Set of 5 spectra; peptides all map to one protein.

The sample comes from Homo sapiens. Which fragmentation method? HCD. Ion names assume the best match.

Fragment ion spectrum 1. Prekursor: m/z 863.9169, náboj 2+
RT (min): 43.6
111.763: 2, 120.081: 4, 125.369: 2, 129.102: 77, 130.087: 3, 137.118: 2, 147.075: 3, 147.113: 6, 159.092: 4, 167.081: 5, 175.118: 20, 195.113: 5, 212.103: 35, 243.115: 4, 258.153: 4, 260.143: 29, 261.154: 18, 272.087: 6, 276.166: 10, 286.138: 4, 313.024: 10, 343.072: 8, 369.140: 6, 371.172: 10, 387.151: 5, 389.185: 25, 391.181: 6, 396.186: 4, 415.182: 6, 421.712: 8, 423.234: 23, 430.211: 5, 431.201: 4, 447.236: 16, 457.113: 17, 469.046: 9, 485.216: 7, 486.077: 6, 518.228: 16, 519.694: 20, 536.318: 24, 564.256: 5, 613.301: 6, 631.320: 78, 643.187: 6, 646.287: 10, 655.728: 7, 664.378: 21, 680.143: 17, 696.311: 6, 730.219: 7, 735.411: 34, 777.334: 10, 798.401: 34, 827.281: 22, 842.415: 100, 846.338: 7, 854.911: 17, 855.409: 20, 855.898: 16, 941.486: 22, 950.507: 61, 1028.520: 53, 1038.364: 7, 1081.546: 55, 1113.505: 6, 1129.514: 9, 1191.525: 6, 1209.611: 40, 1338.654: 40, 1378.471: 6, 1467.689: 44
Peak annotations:
m/z 120.081: imm F
m/z 175.118: y1
m/z 243.115: b2-NH3
m/z 258.153: y2-H2O
m/z 260.143: b2
m/z 276.166: y2
m/z 369.140: internal EEQ-H2O
m/z 371.172: b3-H2O
m/z 387.151: internal EEQ
m/z 389.185: b3
m/z 423.234: y3
m/z 518.228: b4
m/z 536.318: y4
m/z 646.287: b5
m/z 664.378: y5
m/z 735.411: y6
m/z 777.334: b6
m/z 798.401: y13²⁺
m/z 854.911: precursor-H2O²⁺
m/z 855.409: precursor-NH3²⁺
m/z 950.507: y8
m/z 1081.546: y9
m/z 1191.525: b10
m/z 1209.611: y10
m/z 1338.654: y11
m/z 1467.689: y12
Candidates:
* MKEEQMSQAQLFTR | very high, 99%

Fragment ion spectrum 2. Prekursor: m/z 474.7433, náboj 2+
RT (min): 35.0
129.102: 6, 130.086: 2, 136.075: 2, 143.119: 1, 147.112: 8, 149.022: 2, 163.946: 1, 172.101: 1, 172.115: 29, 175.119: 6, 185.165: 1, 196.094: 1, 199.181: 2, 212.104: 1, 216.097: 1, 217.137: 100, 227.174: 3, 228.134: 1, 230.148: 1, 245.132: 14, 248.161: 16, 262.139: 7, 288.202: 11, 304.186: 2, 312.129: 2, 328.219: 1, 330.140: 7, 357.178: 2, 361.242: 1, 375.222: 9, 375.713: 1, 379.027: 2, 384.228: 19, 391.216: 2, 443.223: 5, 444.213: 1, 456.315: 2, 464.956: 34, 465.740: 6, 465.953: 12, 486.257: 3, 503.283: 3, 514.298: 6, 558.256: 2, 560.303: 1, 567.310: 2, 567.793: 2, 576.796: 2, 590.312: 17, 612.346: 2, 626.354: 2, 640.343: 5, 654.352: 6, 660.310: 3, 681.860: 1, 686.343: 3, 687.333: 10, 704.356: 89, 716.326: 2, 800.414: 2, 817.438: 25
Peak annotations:
m/z 129.102: y1-H2O
m/z 130.086: y1-NH3
m/z 147.112: y1
m/z 216.097: internal SQ
m/z 217.137: a2
m/z 228.134: internal IN
m/z 245.132: b2
m/z 262.139: y2
m/z 312.129: internal NSQ-H2O
m/z 330.140: internal NSQ
m/z 357.178: internal QLD
m/z 375.222: y3
m/z 443.223: internal INSQ
m/z 465.740: precursor-H2O²⁺
m/z 486.257: y4-NH3
m/z 503.283: y4
m/z 590.312: y5
m/z 686.343: y6-H2O
m/z 687.333: y6-NH3
m/z 704.356: y6
m/z 800.414: y7-NH3
m/z 817.438: y7
Candidates:
* MINSQLDK | very high, 99%

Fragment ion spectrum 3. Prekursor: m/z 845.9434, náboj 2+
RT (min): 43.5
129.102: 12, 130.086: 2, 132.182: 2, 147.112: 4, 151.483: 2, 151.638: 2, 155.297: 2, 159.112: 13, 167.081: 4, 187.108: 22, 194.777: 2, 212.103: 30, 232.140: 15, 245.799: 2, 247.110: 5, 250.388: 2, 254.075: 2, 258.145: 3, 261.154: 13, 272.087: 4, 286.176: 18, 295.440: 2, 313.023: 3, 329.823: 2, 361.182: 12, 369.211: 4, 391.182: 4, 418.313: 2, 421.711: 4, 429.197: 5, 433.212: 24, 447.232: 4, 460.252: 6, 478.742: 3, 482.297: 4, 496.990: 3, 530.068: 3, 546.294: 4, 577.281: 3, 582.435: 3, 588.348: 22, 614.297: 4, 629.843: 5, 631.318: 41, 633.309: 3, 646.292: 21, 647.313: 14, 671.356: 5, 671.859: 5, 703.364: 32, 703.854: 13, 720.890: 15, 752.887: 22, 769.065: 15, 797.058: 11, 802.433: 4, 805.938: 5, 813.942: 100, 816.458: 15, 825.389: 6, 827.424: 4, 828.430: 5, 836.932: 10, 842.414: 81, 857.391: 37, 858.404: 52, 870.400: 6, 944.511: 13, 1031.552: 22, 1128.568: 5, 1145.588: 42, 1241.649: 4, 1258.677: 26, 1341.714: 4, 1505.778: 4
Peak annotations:
m/z 159.112: a2
m/z 187.108: b2
m/z 232.140: y2
m/z 247.110: internal VM(+15.99)
m/z 286.176: b3
m/z 361.182: y3
m/z 369.211: b4-CH4SO
m/z 433.212: b4
m/z 460.252: y4
m/z 482.297: b5-CH4SO
m/z 546.294: b5
m/z 588.348: y5
m/z 629.843: y11²⁺
m/z 703.364: y6
m/z 720.890: y13-CH4SO²⁺
m/z 752.887: y13²⁺
m/z 802.433: y14²⁺
m/z 813.942: precursor-CH4SO²⁺
m/z 816.458: y7
m/z 836.932: precursor-H2O²⁺
m/z 858.404: b8-NH3
m/z 944.511: y8
m/z 1031.552: y9
m/z 1128.568: y10-NH3
m/z 1145.588: y10
m/z 1241.649: y11-NH3
m/z 1258.677: y11
m/z 1341.714: y12-CH4SO
Candidates:
* SVVM(+15.99)INSQLDKVEGR | very high, 99%

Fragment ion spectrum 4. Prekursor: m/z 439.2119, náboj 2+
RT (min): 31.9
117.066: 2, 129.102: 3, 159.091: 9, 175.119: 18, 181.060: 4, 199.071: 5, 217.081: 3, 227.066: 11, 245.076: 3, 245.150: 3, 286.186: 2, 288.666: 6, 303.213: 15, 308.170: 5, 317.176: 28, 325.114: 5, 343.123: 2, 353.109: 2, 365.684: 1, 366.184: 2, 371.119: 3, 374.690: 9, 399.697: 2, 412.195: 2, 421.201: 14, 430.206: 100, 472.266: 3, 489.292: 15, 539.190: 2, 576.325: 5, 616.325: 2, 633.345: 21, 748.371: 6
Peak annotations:
m/z 159.091: imm W
m/z 175.119: y1
m/z 217.081: a2
m/z 227.066: b2-H2O
m/z 245.076: b2
m/z 286.186: y2-NH3
m/z 288.666: y4²⁺
m/z 303.213: y2
m/z 308.170: y5-H2O²⁺
m/z 317.176: y5²⁺
m/z 365.684: y6-H2O²⁺
m/z 371.119: b4-H2O
m/z 374.690: y6²⁺
m/z 430.206: precursor-H2O²⁺
m/z 472.266: y3-NH3
m/z 489.292: y3
m/z 576.325: y4
m/z 616.325: y5-NH3
m/z 633.345: y5
m/z 748.371: y6
Candidates:
* EDGSWKR | very high, 99%

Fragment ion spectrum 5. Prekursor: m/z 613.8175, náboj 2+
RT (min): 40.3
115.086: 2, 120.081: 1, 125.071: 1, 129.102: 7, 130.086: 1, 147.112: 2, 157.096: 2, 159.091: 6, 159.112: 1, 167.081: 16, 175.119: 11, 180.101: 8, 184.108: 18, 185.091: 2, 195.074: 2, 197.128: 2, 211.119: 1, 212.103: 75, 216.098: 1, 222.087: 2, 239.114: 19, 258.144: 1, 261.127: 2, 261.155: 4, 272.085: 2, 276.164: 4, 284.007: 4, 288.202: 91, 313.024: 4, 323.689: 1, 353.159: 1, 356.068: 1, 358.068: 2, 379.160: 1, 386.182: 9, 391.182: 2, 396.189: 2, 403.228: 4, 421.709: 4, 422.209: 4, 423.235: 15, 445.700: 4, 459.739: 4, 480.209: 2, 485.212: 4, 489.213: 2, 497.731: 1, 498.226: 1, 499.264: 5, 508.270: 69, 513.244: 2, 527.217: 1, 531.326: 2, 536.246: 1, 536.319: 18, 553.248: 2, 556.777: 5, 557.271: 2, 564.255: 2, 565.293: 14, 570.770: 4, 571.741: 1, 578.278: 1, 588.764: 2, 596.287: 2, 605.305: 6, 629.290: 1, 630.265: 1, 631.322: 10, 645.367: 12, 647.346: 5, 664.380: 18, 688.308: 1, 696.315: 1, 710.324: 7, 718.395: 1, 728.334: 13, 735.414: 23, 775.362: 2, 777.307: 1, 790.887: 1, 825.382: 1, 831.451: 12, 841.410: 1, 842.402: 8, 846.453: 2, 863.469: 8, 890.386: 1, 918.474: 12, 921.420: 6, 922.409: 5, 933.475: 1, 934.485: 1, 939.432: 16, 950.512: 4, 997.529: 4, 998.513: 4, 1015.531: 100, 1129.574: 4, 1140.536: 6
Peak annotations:
m/z 157.096: internal PS-CO
m/z 159.091: imm W
m/z 167.081: internal PS-H2O
m/z 175.119: y1
m/z 184.108: a2
m/z 185.091: internal PS
m/z 195.074: b2-NH3
m/z 212.103: b2
m/z 288.202: y2
m/z 379.160: b4-NH3
m/z 396.189: b4
m/z 403.228: y3
m/z 459.739: y7²⁺
m/z 485.212: internal NPSW
m/z 499.264: y8-H2O²⁺
m/z 508.270: y8²⁺
m/z 531.326: y4
m/z 556.777: y9-NH3²⁺
m/z 564.255: b5-H2O
m/z 565.293: y9²⁺
m/z 605.305: precursor-NH3²⁺
m/z 645.367: y5
m/z 696.315: b6
m/z 728.334: internal PSWNKD
m/z 831.451: y6
m/z 918.474: y7
m/z 921.420: b8-H2O
m/z 922.409: b8-NH3
m/z 939.432: b8
m/z 997.529: y8-H2O
m/z 998.513: y8-NH3
m/z 1015.531: y8
m/z 1129.574: y9
Candidates:
* PNPSWNKDLR | very high, 99%

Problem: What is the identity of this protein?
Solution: Acyl-coenzyme A thioesterase THEM4 (THEM4, Q5T1C6).

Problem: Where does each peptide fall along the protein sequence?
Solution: PNPSWNKDLR (49-58), EDGSWKR (69-75), MKEEQMSQAQLFTR (100-113), SVVMINSQLDKVEGR (192-206), MINSQLDK (195-202).

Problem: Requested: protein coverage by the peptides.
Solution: They cover 19% of the protein, 46 of its 240 residues.